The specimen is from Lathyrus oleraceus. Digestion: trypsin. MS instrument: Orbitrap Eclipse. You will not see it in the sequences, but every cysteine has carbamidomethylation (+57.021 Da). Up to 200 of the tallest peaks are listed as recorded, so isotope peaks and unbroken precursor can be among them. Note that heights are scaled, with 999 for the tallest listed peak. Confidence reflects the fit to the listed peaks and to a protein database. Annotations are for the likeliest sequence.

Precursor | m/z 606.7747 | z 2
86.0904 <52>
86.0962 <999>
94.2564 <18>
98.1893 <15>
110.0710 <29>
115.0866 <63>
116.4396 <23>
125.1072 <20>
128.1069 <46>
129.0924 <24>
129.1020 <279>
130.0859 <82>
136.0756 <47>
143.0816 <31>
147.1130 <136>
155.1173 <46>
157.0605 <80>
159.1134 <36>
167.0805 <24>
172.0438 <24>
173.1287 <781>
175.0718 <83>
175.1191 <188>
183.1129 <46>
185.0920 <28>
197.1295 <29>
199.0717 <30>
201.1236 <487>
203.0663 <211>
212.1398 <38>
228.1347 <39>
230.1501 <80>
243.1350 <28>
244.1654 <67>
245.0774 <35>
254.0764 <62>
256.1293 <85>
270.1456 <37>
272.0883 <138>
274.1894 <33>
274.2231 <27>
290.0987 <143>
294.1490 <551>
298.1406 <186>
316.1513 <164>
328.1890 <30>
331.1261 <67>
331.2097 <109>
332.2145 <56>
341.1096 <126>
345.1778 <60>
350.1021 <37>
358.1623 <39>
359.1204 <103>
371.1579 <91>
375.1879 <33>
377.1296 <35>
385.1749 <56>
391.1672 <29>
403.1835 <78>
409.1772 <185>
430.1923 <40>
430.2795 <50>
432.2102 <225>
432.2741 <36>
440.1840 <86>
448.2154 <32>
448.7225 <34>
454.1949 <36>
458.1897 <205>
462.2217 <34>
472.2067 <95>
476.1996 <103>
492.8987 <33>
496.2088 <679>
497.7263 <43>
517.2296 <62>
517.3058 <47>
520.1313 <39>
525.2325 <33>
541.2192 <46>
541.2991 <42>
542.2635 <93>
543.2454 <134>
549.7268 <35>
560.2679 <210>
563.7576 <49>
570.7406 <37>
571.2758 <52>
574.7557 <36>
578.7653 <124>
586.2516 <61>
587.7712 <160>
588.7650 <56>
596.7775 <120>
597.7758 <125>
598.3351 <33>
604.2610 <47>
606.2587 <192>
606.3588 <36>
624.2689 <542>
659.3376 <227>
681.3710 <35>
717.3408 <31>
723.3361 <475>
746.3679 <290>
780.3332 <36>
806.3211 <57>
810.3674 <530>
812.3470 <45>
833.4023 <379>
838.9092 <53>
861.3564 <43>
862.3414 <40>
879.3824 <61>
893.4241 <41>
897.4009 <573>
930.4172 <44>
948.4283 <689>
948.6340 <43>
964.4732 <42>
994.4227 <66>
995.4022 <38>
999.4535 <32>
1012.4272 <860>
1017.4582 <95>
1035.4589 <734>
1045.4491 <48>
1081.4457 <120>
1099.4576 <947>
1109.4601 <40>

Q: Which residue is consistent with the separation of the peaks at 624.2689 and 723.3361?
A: The distance between the peaks is 99.0672, which fits the residue mass of valine (V), 99.0684.

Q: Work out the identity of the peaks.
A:
  86.0962 immonium L/I
  129.1020 y1-H2O
  130.0859 y1-NH3
  147.1130 y1
  157.0605 int. SS-H2O
  173.1287 a2
  175.0718 int. SS
  183.1129 b2-H2O
  201.1236 b2
  203.0663 int. SD
  228.1347 int. VQ
  230.1501 y2-CH4SO
  272.0883 int. SDS-H2O
  290.0987 int. SDS
  294.1490 y2
  298.1406 b3-H2O
  316.1513 b3
  331.1261 int. QSD
  345.1778 y3-CH4SO
  350.1021 int. SDM[Oxidation]
  375.1879 a4
  377.1296 int. SDSS
  385.1749 b4-H2O
  391.1672 y3-H2O
  403.1835 b4
  409.1772 y3
  430.1923 int. VQSD
  432.2102 y4-CH4SO
  472.2067 b5-H2O
  496.2088 y4
  560.2679 y5-CH4SO
  571.2758 b6-H2O
  597.7758 prec-H2O++
  624.2689 y5
  659.3376 y6-CH4SO
  717.3408 b7
  723.3361 y6
  746.3679 y7-CH4SO
  810.3674 y7
  833.4023 y8-CH4SO
  879.3824 y8-H2O
  897.4009 y8
  948.4283 y9-CH4SO
  994.4227 y9-H2O
  995.4022 y9-NH3
  1012.4272 y9
  1035.4589 y10-CH4SO
  1081.4457 y10-H2O
  1099.4576 y10

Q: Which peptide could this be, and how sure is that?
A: ISDSSVQSDM[Oxidation]K [99%]

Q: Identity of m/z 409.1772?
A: m/z 409.1772, ion y3, the last 3 residues (DMK), charge 1+.

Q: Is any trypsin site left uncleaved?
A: No missed sites.

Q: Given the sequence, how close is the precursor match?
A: We calculate m/z 606.7743, so the error is +0.7 ppm.